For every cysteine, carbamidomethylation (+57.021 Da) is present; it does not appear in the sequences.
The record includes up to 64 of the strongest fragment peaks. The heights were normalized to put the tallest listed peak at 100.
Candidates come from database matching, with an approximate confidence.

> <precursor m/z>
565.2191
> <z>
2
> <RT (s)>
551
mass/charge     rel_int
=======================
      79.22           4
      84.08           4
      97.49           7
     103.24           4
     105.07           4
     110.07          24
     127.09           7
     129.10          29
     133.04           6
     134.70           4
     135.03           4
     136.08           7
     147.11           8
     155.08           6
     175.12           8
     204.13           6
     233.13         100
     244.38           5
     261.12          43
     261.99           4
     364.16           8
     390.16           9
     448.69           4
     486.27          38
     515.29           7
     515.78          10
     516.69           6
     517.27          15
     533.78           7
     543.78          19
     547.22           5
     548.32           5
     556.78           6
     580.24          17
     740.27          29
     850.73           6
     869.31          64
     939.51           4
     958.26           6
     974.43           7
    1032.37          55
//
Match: PYECSECGK (prob. 65%) or PYECTDCGK (prob. 20%) or anything else (prob. 15%)
More than one peptide fits the precursor and some of the fragments.
Annotated peaks for the leading candidate: immonium K-NH3 = 84.08, y1-H2O = 129.10, immonium C(cam) = 133.04, immonium Y = 136.08, y1 = 147.11, y2 = 204.13, a2 = 233.13, b2 = 261.12, y3 = 364.16, b3 = 390.16, y8++ = 516.69, y5 = 580.24, y6 = 740.27, y7 = 869.31, y8 = 1032.37

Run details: Sample: Homo sapiens. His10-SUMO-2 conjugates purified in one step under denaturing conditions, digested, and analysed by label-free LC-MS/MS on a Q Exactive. The enzyme used for digestion was trypsin. These are HCD spectra.